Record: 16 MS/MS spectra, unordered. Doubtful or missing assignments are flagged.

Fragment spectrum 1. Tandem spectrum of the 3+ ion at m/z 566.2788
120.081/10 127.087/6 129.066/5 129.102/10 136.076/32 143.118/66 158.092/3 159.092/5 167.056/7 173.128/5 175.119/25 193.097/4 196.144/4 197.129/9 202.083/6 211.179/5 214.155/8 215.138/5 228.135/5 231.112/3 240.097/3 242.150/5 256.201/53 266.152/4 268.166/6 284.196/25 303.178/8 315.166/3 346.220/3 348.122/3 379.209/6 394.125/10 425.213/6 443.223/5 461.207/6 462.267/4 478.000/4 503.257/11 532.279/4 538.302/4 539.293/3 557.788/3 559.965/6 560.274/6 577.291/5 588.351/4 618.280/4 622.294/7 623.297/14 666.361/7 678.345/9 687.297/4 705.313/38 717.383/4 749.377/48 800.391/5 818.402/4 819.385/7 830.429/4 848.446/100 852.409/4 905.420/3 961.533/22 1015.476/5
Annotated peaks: 175.12 is y1; 346.22 is y2; 588.35 is y4; 717.38 is y5; 348.12 is b3; 461.21 is b4; 560.27 is b5; 158.09 is y1-17; 532.28 is a5; 136.08 is Imm-Y
Proposed peptides:
1. AM(ox)EIVYQEEELK(carb)R (prob. 0.40)

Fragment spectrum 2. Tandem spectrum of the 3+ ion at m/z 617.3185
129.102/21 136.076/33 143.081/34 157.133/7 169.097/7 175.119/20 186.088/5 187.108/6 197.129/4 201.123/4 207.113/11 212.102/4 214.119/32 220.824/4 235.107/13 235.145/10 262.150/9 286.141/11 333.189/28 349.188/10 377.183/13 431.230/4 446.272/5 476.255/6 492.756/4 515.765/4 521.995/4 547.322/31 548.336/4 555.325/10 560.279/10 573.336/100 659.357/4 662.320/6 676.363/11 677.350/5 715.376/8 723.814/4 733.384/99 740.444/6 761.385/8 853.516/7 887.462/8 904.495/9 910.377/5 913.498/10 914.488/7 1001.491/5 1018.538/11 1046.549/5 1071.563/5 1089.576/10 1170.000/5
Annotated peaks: 175.12 is y1; 262.15 is y2; 333.19 is y3; 446.27 is y4; 547.32 is y5; 676.36 is y6; 733.38 is y7; 904.50 is y8; 1018.54 is y9; 1089.58 is y10; 143.08 is b2; 214.12 is b3; 377.18 is b4; 476.26 is b5; 662.32 is b7; 761.39 is b8; 715.38 is y7-18; 887.46 is y8-17; 1001.49 is y9-17; 1071.56 is y10-18; 349.19 is a4; 186.09 is int AN; 207.11 is int AY-28; 235.11 is int AY; 286.14 is int VAD; 136.08 is Imm-Y
Proposed peptides:
1. AAAYVADVANK(carb)GETIASR (prob. 0.90)

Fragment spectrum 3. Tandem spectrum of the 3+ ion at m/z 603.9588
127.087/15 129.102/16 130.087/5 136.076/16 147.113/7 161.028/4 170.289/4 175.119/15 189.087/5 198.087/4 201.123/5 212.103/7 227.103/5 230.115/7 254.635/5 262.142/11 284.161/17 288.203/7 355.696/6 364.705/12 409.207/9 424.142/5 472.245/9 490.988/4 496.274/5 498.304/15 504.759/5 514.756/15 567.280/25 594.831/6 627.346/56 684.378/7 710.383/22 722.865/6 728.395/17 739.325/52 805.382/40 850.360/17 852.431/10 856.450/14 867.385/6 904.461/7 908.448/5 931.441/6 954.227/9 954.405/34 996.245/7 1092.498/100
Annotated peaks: 147.11 is y1; 262.14 is y2; 409.21 is y3; 567.28 is y5; 739.33 is y6; 867.39 is y7; 498.30 is b4; 627.35 is b5; 728.40 is b6; 364.71 is b6^2; 856.45 is b7; 472.25 is b8^2; 129.10 is y1-18; 130.09 is y1-17; 850.36 is y7-17; 127.09 is b2-17^2; 710.38 is b6-18; 355.70 is b6-18^2; 212.10 is int TQ-18; 230.12 is int TQ
Proposed peptides:
1. LRDLETQSQD(cam)GTFDK (prob. 0.75)

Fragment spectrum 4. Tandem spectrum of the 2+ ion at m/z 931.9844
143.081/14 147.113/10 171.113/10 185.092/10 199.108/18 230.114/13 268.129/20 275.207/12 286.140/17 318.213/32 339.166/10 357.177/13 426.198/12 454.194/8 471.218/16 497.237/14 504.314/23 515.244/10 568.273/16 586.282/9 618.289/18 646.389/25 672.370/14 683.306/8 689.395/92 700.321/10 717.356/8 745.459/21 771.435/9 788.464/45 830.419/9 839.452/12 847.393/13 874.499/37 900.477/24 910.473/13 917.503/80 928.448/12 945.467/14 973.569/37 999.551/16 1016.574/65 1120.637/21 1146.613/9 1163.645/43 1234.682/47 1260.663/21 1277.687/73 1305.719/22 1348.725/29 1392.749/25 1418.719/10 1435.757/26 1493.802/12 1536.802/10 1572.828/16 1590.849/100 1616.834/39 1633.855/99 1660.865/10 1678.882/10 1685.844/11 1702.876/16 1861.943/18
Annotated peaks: 147.11 is y1; 318.21 is y2; 504.31 is y4; 689.40 is y6; 788.46 is y7; 917.50 is y8; 1016.57 is y9; 1163.65 is y10; 1277.69 is y11; 1348.73 is y12; 1435.76 is y13; 1536.80 is y14; 1633.86 is y15; 143.08 is b2; 230.11 is b3; 515.24 is b6; 586.28 is b7; 700.32 is b8; 847.39 is b9; 672.37 is y6-17; 771.44 is y7-17; 900.48 is y8-17; 999.55 is y9-17; 1146.61 is y10-17; 1260.66 is y11-17; 1418.72 is y13-17; 1616.83 is y15-17; 1702.88 is y16-18; 497.24 is b6-18; 568.27 is b7-18; 683.31 is b8-17; 928.45 is b10-18; 171.11 is int PT-28; 185.09 is int SP; 199.11 is int PT; 268.13 is int SPT-18; 286.14 is int SPT; 357.18 is int ASPT; 471.22 is int PTSAN; 618.29 is int PTSANF
Proposed peptides:
1. AASPTSANFVEVGQSVK(carb)K (prob. 0.90)

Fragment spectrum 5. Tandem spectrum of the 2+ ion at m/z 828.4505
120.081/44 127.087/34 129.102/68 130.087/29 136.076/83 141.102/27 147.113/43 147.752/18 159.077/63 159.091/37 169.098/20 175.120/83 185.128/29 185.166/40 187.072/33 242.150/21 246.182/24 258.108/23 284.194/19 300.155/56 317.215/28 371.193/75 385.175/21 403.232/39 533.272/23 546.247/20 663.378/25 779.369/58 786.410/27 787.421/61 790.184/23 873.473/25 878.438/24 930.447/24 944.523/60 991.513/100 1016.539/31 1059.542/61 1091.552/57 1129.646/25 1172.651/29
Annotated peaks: 147.11 is y1; 246.18 is y2; 317.22 is y3; 873.47 is y9; 944.52 is y10; 1059.54 is y11; 185.13 is b2; 242.15 is b3; 371.19 is b4; 129.10 is y1-18; 130.09 is y1-17; 258.11 is int AGE; 300.16 is int GEL
Proposed peptides:
1. LAGELLDAAEGK(carb)GAAVK (prob. 0.80)

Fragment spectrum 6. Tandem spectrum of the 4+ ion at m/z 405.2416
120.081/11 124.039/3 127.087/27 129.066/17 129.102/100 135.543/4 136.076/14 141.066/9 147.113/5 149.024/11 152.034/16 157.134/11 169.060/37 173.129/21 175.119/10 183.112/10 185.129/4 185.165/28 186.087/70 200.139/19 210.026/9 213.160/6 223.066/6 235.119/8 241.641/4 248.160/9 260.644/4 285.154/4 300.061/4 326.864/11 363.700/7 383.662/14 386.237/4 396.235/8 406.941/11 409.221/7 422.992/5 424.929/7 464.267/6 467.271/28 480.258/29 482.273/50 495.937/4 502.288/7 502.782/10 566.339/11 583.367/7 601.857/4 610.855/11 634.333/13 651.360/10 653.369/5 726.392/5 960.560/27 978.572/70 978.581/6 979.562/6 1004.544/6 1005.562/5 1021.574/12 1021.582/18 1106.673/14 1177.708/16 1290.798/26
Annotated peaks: 147.11 is y1; 248.16 is y2; 482.27 is y4; 241.64 is y4^2; 653.37 is y5; 1021.58 is y9; 610.86 is y11^2; 186.09 is b2; 285.15 is b3; 129.10 is y1-18; 464.27 is y4-18; 1004.54 is y9-17; 502.29 is y9-18^2; 502.78 is y9-17^2; 566.34 is y10-18^2; 601.86 is y11-18^2; 169.06 is b2-17; 386.24 is int TIK(carb)
Proposed peptides:
1. GQVLAKPGTIK(carb)PHTK (prob. 0.50)
2. GQVLAK(carb)PGTIKPHTK (prob. 0.35)

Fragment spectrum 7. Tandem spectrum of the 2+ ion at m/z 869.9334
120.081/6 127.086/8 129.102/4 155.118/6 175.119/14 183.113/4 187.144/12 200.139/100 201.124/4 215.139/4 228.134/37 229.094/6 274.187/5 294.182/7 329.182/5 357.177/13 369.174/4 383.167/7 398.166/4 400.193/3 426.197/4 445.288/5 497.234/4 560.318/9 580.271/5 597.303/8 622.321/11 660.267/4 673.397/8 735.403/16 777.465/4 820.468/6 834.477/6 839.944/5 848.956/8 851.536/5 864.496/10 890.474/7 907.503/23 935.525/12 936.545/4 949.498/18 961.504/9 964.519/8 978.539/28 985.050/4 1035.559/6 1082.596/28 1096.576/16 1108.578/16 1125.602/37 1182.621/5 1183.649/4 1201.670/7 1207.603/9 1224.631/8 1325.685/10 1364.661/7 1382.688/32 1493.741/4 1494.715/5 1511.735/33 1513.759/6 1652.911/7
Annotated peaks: 294.18 is y2; 622.32 is y5; 735.40 is y6; 834.48 is y7; 949.50 is y8; 1096.58 is y9; 1224.63 is y10; 1325.69 is y11; 1382.69 is y12; 1511.74 is y13; 228.13 is b2; 357.18 is b3; 129.10 is y1-18; 1207.60 is y10-17; 1364.66 is y12-18; 1493.74 is y13-18; 1494.72 is y13-17; 497.23 is b5-18; 200.14 is a2; 329.18 is a3; 120.08 is Imm-F
Proposed peptides:
1. (cam)-AVEGTQFDVLNDVFK (prob. 0.55)

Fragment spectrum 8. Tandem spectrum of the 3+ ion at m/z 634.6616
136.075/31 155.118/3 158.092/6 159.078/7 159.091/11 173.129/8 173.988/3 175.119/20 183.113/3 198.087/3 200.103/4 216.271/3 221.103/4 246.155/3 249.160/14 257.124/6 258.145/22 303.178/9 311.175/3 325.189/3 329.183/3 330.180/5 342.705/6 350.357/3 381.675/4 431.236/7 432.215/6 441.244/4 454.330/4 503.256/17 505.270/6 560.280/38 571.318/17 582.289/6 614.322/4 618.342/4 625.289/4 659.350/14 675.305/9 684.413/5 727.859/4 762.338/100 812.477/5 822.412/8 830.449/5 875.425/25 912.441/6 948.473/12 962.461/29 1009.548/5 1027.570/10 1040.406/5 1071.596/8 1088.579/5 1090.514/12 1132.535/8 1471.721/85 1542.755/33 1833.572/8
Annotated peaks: 175.12 is y1; 303.18 is y2; 432.22 is y3; 503.26 is y4; 675.31 is y5; 762.34 is y6; 381.68 is y6^2; 875.43 is y7; 962.46 is y8; 1090.51 is y9; 571.32 is b5; 684.41 is b6; 342.71 is b6^2; 812.48 is b7; 1027.57 is b9; 158.09 is y1-17; 1009.55 is b9-18; 505.27 is b9-18^2; 257.12 is int QQ; 311.18 is int QIS-18; 329.18 is int QIS
Proposed peptides:
1. KQISNLQQSISD(cam)AEQR (prob. 0.60)
2. KQISNLQQSISDAE(cam)QR (prob. 0.10)

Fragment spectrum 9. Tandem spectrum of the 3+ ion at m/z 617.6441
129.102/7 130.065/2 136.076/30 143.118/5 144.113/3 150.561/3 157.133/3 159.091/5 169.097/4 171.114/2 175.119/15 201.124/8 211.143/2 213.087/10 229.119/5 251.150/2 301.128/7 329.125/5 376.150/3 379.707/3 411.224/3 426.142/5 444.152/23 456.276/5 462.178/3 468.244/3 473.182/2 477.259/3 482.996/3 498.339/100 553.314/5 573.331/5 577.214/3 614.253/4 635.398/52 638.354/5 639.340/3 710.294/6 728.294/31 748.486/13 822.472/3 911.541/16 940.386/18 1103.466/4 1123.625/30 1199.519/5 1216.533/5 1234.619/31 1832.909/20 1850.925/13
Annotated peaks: 175.12 is y1; 498.34 is y4; 635.40 is y5; 748.49 is y6; 911.54 is y7; 456.28 is y7^2; 1123.63 is y9; 329.13 is b2; 444.15 is b3; 614.25 is b5; 728.29 is b6; 940.39 is b8; 1216.53 is b10; 553.31 is y9-18^2; 639.34 is y11-17^2; 426.14 is b3-18; 710.29 is b6-18; 462.18 is b8-17^2; 1199.52 is b10-17; 301.13 is a2; 1850.93 is prec; 143.12 is int LG-28; 171.11 is int LG; 201.12 is int DL-28; 211.14 is int PL; 213.09 is int PD; 229.12 is int DL; 251.15 is int LH; 376.15 is int PDY; 136.08 is Imm-Y
Proposed peptides:
1. (fo)-YHDLGNPDYLHPLLR (prob. 0.85)

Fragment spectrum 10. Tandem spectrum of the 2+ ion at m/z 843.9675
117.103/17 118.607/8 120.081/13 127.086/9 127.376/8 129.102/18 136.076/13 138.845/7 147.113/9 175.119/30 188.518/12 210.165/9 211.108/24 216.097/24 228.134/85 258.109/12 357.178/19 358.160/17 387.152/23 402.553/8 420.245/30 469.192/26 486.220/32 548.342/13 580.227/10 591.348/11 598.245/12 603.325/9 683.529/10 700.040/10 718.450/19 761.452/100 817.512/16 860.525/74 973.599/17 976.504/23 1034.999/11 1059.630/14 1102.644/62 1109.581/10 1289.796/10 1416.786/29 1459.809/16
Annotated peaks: 147.11 is y1; 420.25 is y4; 591.35 is y5; 761.45 is y7; 860.53 is y8; 973.60 is y9; 1102.64 is y10; 1459.81 is y13; 228.13 is b2; 357.18 is b3; 486.22 is b4; 129.10 is y1-18; 211.11 is b2-17; 469.19 is b4-17; 258.11 is int QE; 358.16 is int EEV; 387.15 is int QEE
Proposed peptides:
1. VQEEVEIVGIK(carb)ATTK (prob. 0.90)

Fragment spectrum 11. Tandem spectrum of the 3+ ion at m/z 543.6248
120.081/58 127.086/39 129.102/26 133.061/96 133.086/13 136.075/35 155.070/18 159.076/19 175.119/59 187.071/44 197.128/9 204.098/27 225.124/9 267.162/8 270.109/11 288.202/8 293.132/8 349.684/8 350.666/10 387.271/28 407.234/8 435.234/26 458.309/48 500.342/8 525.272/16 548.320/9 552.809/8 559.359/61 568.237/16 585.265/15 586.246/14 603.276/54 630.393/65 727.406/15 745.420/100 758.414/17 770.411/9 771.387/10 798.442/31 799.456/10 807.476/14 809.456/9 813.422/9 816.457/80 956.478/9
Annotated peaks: 175.12 is y1; 288.20 is y2; 387.27 is y3; 458.31 is y4; 559.36 is y5; 630.39 is y6; 745.42 is y7; 816.46 is y8; 159.08 is b2; 603.28 is b6; 350.67 is b7^2; 813.42 is b8; 727.41 is y7-18; 798.44 is y8-18; 270.11 is b3-18; 585.27 is b6-18; 586.25 is b6-17; 293.13 is b6-18^2; 187.07 is int GE
Proposed peptides:
1. TGEK(carb)SGPLADATAVLR (prob. 0.75)
2. (carb)-TGEKSGPLADATAVLR (prob. 0.05)

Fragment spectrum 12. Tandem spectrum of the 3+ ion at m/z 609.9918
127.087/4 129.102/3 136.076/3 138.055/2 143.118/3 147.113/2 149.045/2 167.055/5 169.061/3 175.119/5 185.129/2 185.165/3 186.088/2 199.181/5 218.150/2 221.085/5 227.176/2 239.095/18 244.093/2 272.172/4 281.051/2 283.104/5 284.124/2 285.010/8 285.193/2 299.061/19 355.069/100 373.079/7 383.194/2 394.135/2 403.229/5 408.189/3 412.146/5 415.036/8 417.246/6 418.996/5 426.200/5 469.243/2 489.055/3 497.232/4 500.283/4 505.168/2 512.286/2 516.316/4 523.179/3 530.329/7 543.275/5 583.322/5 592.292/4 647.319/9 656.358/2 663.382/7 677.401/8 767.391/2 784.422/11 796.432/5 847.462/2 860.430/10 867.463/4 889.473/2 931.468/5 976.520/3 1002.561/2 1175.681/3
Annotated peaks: 175.12 is y1; 272.17 is y2; 500.28 is y4; 647.32 is y5; 860.43 is y7; 931.47 is y8; 285.19 is b2; 543.28 is b4; 656.36 is b5; 784.42 is b6; 583.32 is y5-64; 796.43 is y7-64; 867.46 is y8-64; 767.39 is b6-17; 129.10 is a1
Proposed peptides:
1. (carb)-LKEELQLANVM(ox)EVPR (prob. 0.50)
2. LK(carb)EELQLANVM(ox)EVPR (prob. 0.40)

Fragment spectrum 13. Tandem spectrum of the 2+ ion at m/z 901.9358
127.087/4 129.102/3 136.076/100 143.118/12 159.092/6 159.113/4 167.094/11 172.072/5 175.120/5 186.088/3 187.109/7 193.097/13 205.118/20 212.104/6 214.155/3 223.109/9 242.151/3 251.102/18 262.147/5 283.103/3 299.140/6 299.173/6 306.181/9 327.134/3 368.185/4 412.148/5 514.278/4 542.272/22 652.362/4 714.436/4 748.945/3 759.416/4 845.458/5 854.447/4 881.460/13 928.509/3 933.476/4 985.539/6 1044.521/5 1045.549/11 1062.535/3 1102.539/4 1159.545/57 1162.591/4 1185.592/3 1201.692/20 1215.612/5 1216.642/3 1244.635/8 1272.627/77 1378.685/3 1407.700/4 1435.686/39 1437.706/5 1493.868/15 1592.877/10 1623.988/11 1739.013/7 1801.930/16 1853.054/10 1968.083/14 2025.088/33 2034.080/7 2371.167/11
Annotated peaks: 205.12 is y2; 368.19 is y3; 542.27 is b4; 881.46 is b7; 1044.52 is b8; 1159.55 is b9; 1272.63 is b10; 1435.69 is b11; 187.11 is y2-18; 514.28 is a4; 1244.64 is a10; 1407.70 is a11; 223.11 is int YS-28; 251.10 is int YS; 299.14 is int YY-28; 327.13 is int YY; 136.08 is Imm-Y
Proposed peptides:
1. TFVH(cam)PLEYDLYYSV (prob. 0.55)
2. (cam)-TFVHPLEYDLYYSV (prob. 0.20)

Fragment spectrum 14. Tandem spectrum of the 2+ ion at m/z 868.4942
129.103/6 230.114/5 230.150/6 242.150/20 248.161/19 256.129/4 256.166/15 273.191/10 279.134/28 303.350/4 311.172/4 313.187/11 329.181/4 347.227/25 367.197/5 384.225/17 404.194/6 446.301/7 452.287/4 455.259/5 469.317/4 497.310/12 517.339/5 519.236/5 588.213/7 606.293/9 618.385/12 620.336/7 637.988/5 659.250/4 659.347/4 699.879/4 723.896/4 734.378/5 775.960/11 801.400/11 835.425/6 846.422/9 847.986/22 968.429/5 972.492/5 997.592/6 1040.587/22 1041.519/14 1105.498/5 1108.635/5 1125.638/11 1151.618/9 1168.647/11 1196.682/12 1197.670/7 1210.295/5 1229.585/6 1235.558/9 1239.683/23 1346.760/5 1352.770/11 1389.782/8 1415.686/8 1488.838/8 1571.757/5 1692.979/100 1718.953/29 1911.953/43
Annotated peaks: 248.16 is y2; 347.23 is y3; 446.30 is y4; 517.34 is y5; 618.39 is y6; 1040.59 is y10; 1168.65 is y11; 1239.68 is y12; 1352.77 is y13; 256.17 is b3; 384.23 is b4; 497.31 is b5; 1488.84 is b15; 129.10 is y1-18; 230.15 is y2-18; 455.26 is y8-17^2; 1151.62 is y11-17; 367.20 is b4-17; 469.32 is a5; 313.19 is int ALQ
Proposed peptides:
1. AALQLAQGGHK(carb)TAVVTK (prob. 0.85)

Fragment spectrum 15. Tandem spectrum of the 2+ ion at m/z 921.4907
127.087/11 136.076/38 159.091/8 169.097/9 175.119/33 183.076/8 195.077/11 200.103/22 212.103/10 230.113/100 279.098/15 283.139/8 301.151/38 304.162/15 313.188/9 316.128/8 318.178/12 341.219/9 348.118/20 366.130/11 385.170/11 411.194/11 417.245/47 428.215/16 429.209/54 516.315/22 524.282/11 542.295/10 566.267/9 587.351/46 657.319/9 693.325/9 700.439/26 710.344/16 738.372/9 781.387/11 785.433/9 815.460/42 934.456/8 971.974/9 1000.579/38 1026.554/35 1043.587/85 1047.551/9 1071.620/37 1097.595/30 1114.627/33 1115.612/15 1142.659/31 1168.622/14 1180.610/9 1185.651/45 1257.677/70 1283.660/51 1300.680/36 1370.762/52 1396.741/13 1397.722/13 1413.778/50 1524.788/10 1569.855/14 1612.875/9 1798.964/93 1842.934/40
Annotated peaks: 175.12 is y1; 304.16 is y2; 417.25 is y3; 516.32 is y4; 587.35 is y5; 700.44 is y6; 815.46 is y7; 1043.59 is y9; 1114.63 is y10; 1185.65 is y11; 1300.68 is y12; 1413.78 is y13; 1612.88 is y15; 230.11 is b2; 301.15 is b3; 429.21 is b4; 542.30 is b5; 657.32 is b6; 1026.55 is y9-17; 1097.60 is y10-17; 1168.62 is y11-17; 1283.66 is y12-17; 1396.74 is y13-17; 1524.79 is y14-17; 212.10 is b2-18; 283.14 is b3-18; 411.19 is b4-18; 524.28 is b5-18; 710.34 is b7-18; 781.39 is b8-18; 200.10 is int QA; 313.19 is int AQL; 428.22 is int AQLD
Proposed peptides:
1. TQAQLDAAGK(carb)DIAVLER (prob. 0.90)

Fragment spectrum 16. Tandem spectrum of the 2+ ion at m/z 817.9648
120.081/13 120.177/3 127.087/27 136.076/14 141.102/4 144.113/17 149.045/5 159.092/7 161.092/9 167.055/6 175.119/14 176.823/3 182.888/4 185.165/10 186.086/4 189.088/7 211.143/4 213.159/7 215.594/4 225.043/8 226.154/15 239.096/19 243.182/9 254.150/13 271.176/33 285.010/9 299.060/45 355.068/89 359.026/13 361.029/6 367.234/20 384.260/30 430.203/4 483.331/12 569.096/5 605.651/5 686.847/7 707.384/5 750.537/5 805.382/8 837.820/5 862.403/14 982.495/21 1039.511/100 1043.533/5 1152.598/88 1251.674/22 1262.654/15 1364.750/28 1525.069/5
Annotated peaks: 175.12 is y1; 707.38 is y7; 982.50 is y10; 1039.51 is y11; 1152.60 is y12; 1251.67 is y13; 1364.75 is y14; 271.18 is b2; 384.26 is b3; 483.33 is b4; 254.15 is b2-17; 367.23 is b3-17; 144.11 is a1; 243.18 is a2; 161.09 is int ST-28; 185.17 is int VL-28; 189.09 is int ST; 213.16 is int VL; 136.08 is Imm-Y
Proposed peptides:
1. K(carb)VLVIGSSTGYGLAAR (prob. 0.40)

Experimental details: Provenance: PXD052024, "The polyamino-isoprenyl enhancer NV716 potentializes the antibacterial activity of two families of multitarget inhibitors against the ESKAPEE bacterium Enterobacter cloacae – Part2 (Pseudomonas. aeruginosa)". Species of origin: Pseudomonas aeruginosa BWHPSA046. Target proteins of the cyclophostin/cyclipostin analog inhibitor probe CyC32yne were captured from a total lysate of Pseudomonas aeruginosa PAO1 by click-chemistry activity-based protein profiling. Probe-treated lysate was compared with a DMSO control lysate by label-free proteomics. Digest: trypsin. Note that the instrument was Q Exactive Plus. Multiply charged fragments may be listed at their singly charged m/z, since the data were charge-deconvoluted.